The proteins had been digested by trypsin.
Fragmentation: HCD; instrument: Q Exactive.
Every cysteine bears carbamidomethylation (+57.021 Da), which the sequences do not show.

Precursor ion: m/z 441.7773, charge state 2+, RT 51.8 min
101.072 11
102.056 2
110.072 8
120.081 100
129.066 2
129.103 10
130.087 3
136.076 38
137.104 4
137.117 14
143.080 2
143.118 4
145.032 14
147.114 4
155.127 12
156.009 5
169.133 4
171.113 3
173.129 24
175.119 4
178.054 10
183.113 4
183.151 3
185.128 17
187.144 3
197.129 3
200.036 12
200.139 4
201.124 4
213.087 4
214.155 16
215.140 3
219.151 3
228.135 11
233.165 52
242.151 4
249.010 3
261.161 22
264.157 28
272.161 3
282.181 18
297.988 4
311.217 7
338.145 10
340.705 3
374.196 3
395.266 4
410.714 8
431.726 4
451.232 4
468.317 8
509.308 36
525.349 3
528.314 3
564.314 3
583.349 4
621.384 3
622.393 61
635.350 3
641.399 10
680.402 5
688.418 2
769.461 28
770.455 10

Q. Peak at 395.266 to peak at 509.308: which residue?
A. It works out to 114.042, which fits asparagine (N) (residue mass 114.043).

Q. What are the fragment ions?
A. 120.081 (F immonium), 622.393 (y(5)), 233.165 (a(2)), 509.308 (y(4)), 769.461 (y(6)), 261.161 (b(2)), 282.181 (y(2)), 185.128 (y(1)), 228.135 (int IN), 200.139 (int IN-CO), 395.266 (y(3))

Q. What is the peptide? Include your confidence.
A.
#1 IFINLPR(+10.01): 99%

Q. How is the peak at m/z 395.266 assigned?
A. It is y(3) at m/z 395.266: the last 3 residues (LPR), charge 1+.